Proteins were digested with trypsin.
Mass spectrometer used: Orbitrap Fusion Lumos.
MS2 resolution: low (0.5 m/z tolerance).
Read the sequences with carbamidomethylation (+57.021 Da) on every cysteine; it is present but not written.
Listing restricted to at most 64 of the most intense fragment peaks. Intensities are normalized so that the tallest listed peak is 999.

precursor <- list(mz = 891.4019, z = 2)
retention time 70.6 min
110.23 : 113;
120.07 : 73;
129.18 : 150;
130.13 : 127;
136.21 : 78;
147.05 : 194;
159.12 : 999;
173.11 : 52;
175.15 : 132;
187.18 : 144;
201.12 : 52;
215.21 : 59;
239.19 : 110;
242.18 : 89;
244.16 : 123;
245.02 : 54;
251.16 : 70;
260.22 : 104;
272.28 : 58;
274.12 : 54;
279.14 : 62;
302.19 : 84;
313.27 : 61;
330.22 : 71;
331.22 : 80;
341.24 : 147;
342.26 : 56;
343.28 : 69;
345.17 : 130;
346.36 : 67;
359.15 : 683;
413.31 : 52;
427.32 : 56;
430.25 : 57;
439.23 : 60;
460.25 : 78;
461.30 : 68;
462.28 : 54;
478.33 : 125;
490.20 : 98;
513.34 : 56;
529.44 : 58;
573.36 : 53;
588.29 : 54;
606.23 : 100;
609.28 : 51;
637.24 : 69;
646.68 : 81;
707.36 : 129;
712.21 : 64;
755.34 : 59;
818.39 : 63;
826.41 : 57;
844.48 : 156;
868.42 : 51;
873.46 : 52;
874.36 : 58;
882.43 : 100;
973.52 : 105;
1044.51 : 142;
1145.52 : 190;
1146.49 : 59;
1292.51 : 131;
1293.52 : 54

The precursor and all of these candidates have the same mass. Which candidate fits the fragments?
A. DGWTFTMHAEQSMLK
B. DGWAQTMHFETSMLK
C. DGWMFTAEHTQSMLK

Option C, DGWMFTAEHTQSMLK. b and y ions matched in the spectrum: 10 for A, 8 for B and 19 for C.

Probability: 99%
Explained peaks: 110.23 is immonium H, 120.07 is immonium F, 129.18 is y(1)-18, 147.05 is y(1), 159.12 is immonium W, 173.11 is b(2), 242.18 is y(2)-18, 260.22 is y(2), 331.22 is a(3), 341.24 is b(3)-18, 359.15 is b(3), 460.25 is y(4)-18, 478.33 is y(4), 490.20 is b(4), 573.36 is y(10)(2+), 588.29 is y(5)-18, 606.23 is y(5), 609.28 is a(5), 637.24 is b(5), 646.68 is y(11)(2+), 707.36 is y(6), 818.39 is b(14)(2+), 826.41 is y(7)-18, 844.48 is y(7), 882.43 is prec-18(2+), 973.52 is y(8), 1044.51 is y(9), 1145.52 is y(10), 1146.49 is y(10) M+1, 1292.51 is y(11), 1293.52 is y(11) M+1